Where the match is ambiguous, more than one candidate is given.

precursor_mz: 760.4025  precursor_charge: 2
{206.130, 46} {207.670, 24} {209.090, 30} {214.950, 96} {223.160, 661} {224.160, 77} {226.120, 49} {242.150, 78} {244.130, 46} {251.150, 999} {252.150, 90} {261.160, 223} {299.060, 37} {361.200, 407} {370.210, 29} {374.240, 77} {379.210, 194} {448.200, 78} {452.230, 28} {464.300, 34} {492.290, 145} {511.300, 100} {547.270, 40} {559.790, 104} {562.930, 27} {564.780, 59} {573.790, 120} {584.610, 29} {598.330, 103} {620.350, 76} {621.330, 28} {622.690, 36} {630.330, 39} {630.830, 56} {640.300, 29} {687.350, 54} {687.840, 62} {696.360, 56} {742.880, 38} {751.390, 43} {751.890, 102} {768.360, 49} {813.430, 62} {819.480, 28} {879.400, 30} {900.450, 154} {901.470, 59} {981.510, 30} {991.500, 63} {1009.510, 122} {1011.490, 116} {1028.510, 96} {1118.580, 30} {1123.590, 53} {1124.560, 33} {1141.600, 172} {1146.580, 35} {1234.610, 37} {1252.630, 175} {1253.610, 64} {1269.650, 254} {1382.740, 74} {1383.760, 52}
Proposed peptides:
- HLQIQSSQSHLNK	secure, 99%
PTMs: none; Monoisotopic mass: 1518.7903 Da; Error: +0.1 ppm; Matched intensity: 69%; Bonds covered: 11 of 12; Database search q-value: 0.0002; Protein's organism: Rattus norvegicus; Neutral mass: 1518.790 Da; Peptide ends: one end was not made by the enzyme; Order not shown by the fragments: S7-Q8
Fragment ions: int(LQ) 242.150, y2-NH3 244.130, b2 251.150, y2 261.160, b3-H2O 361.200, int(QIQ) 370.210, y3 374.240, b3 379.210, a4 464.300, b4 492.290, y4 511.300, b10-H2O++ 564.780, b10++ 573.790, y5 598.330, b5 620.350, b11-H2O++ 621.330, b11++ 630.330, b11++ iso1 630.830, b12++ 687.350, p-H2O++ 751.390, p-NH3++ 751.890, y7 813.430, y8 900.450, a9 981.510, b9-H2O 991.500, b9 1009.510, y9-NH3 1011.490, y9 1028.510, y10-H2O 1123.590, y10-NH3 1124.560, y10 1141.600, b10 1146.580, y11-NH3 1252.630, y11 1269.650, y12 1382.740

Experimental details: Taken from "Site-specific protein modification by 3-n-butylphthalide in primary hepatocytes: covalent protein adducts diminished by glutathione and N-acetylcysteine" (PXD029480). The sample is from Rattus norvegicus. Proteins were proteolysed with trypsin. Spectra were acquired on Q Exactive HF-X.